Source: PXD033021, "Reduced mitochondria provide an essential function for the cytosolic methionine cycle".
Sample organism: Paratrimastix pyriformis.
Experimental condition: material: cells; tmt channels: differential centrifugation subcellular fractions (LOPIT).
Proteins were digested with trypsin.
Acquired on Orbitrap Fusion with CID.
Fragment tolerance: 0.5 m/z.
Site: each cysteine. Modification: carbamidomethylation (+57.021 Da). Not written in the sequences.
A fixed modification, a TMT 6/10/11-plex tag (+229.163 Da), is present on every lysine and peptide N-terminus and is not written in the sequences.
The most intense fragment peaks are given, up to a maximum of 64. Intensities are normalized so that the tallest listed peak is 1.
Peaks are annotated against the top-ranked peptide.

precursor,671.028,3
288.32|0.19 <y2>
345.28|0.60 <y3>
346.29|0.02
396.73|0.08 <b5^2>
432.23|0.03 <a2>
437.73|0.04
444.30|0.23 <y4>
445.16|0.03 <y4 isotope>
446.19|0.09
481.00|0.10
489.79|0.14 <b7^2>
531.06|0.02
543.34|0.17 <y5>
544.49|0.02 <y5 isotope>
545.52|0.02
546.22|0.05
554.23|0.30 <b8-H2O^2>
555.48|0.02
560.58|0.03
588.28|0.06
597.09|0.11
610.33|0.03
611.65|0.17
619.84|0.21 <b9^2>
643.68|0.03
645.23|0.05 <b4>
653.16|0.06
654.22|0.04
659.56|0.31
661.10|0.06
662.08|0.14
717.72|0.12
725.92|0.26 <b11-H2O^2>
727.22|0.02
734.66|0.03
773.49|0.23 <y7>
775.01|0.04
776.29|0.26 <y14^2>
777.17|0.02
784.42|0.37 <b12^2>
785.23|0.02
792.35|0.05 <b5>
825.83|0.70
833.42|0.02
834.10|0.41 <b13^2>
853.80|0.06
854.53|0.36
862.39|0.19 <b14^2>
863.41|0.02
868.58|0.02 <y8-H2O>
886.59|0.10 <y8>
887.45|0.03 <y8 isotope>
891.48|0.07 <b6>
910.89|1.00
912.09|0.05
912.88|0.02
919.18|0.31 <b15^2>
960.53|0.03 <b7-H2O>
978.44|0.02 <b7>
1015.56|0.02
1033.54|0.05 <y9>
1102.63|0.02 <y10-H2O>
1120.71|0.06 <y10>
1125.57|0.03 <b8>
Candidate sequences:
#1 ETANM(ox)VSFLTEVVGIR (almost certain)
Formula: C85[13C]4H148N21[15N]O28S | Matched intensity: 54% | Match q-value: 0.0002 | Source protein: ornithine carbamoyltransferase (PAPYR_676, M4QW99) | Location: 122-137 | Taxon: Paratrimastix pyriformis | Observed mass: 2010.062 Da | Residues whose order the peaks leave open: E1-T2, A3-N4, T10-E11